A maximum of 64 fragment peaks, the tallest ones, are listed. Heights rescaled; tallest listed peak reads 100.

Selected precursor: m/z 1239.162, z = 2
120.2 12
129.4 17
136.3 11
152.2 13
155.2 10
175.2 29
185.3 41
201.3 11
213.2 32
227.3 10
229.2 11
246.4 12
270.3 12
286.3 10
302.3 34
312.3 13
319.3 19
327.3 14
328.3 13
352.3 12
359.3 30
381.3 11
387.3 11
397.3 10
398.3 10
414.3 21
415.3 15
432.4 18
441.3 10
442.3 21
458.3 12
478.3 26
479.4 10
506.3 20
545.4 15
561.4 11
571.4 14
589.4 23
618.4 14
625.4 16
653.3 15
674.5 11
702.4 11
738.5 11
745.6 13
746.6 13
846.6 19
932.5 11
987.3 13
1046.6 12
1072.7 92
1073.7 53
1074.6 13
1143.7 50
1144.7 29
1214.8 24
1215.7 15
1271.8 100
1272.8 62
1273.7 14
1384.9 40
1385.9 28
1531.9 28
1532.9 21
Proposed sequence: LVLDPGM[Oxidation]GFFLGAAPETSLSVLAR
Estimated confidence: 0.99
Modifications: oxidation on M7
Formula: C113H181N27O33S
Theoretical neutral mass: 2476.3036 Da
Bonds covered: 15 of 23
Source protein: Dihydropteroate synthase (sul2, F2WK63)
Protein positions: 171-194
Taxon: Escherichia coli
Order taken from the database: L1-V2, L3-D4, P5-F9, P15-E16, S18-L19
Interpreted peaks:
y(13)+	1271.8
y(10)+	1072.7
y(13)+ iso1	1272.8
y(10)+ iso1	1073.7
y(11)+	1143.7
a(2)+	185.3
y(14)+	1384.9
b(2)+	213.2
y(3)+	359.3
y(1)+	175.2
y(11)+ iso1	1144.7
y(15)+	1531.9
y(14)+ iso1	1385.9
y(12)+	1214.8
y(15)+ iso1	1532.9
y(8)+	846.6
y(12)+ iso1	1215.7
y(5)+	545.4
y(7)+	745.6
y(2)+	246.4
y(4)+	458.3
F immonium	120.2
y(2)-NH3+	229.2
b(4)+	441.3

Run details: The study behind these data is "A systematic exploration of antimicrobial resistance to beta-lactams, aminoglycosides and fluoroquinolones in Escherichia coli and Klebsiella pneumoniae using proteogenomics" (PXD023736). Taxonomy: Escherichia coli. Conditions of this sample: material: cell pellet; medium: Mueller-Hinton II broth; time: overnight culture. Enzyme used for proteolysis: trypsin. Acquired on Orbitrap Fusion Lumos with HCD. Fragment tolerance: 0.5 m/z.